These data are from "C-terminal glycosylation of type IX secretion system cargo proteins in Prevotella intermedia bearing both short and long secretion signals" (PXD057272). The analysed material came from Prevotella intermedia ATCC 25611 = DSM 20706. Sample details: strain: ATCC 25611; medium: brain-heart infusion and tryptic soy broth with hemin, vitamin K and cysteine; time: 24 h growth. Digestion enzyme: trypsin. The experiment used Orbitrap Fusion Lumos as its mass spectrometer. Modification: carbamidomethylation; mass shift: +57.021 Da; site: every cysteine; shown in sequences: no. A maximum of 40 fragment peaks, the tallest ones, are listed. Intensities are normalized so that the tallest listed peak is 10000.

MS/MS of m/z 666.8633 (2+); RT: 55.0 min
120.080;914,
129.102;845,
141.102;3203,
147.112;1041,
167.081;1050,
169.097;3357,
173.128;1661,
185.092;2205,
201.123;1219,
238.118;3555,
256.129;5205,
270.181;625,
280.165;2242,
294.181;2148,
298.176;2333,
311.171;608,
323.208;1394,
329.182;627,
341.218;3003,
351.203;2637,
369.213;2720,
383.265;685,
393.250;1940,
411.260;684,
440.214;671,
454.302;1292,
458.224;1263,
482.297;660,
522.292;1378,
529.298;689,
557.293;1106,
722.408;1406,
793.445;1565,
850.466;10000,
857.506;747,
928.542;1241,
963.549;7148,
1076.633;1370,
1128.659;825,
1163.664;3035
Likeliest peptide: GM[Oxidation]SIADIVELLR - 0.90
Molecular formula: C57H101N15O19S; Calculated mass: 1331.7119 Da; Precursor error: +0.1 ppm; Explained intensity: 4%; Bond coverage: 3 of 11; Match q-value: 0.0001; Measured neutral mass: 1331.712 Da
Marked peaks: {"857.506": "y7+", "928.542": "y8+", "1128.659": "y10+"}